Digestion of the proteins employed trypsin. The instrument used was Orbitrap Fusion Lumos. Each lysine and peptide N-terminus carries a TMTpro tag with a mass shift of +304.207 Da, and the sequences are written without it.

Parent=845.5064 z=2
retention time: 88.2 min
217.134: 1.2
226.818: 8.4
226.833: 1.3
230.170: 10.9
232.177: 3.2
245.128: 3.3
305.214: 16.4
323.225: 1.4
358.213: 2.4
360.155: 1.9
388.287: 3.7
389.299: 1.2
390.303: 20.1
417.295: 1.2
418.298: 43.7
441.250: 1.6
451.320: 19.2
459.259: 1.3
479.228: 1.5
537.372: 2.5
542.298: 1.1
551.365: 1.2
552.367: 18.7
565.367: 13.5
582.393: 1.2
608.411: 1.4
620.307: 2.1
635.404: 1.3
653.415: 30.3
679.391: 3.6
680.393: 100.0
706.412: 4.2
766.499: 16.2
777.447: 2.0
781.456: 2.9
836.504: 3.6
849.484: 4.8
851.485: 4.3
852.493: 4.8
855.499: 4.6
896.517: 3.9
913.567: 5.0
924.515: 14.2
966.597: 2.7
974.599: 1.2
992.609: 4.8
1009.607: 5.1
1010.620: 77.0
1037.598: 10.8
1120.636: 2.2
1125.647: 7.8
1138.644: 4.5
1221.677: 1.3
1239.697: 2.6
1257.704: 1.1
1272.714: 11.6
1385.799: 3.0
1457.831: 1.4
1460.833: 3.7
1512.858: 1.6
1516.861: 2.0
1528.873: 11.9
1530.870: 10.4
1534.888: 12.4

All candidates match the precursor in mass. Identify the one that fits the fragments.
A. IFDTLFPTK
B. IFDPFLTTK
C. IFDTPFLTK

Best fit: B
How many b and y ions does each candidate match? 11 for A, 16 for B and 11 for C.

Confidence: very high
Peak labels: y1 at 451.320 | y2 at 552.367 | y3 at 653.415 | y4 at 766.499 | y5 at 913.567 | y6 at 1010.620 | y7 at 1125.647 | y8 at 1272.714 | b1 at 418.298 | b2 at 565.367 | b3 at 680.393 | b4 at 777.447 | b5 at 924.515 | b6 at 1037.598 | b7 at 1138.644 | b8 at 1239.697 | y3-H2O at 635.404 | y6-H2O at 992.609 | b7-H2O at 1120.636 | b8-H2O at 1221.677 | a1 at 390.303 | a2 at 537.372 | a5 at 896.517 | a6 at 1009.607 | precursor-H2O^2 at 836.504 | PF-CO internal at 217.134 | PF internal at 245.128 | PFL internal at 358.213 | FDP internal at 360.155 | PFLT internal at 459.259 | whole tag at 305.214